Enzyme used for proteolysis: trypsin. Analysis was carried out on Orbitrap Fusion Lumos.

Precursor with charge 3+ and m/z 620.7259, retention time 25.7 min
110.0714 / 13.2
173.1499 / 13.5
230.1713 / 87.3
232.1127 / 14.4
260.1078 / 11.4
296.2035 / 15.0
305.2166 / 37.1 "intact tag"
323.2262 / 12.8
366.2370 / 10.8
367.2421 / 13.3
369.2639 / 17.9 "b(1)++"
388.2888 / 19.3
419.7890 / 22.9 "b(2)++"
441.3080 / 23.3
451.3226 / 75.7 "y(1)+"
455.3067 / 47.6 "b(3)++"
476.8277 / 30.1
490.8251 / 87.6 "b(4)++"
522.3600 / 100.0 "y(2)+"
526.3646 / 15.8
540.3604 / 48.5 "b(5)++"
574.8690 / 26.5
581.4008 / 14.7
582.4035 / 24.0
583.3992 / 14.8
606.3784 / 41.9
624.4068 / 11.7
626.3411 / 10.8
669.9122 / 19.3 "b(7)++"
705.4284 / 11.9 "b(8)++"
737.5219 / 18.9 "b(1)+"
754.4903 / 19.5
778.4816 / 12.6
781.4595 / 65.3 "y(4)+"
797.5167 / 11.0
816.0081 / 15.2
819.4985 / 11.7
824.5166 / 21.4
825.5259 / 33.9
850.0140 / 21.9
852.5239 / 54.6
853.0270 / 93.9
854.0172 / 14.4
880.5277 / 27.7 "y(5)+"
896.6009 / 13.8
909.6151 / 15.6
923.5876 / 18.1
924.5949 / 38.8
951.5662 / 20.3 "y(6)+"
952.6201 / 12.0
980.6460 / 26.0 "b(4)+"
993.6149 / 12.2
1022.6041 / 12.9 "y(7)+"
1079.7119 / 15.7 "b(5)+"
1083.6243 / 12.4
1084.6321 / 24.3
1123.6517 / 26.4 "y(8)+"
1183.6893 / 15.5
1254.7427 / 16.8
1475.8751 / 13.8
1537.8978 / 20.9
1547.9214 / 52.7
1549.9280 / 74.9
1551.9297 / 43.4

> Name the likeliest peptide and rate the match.
(tmtpro)-K(tmtpro)TAAVC(cam)VAK(tmtpro) (0.99)

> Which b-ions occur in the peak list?
b1, b2, b3, b4, b5, b7 and b8.

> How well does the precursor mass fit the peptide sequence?
That is an error of +4.0 ppm, since the calculated m/z is 620.7234.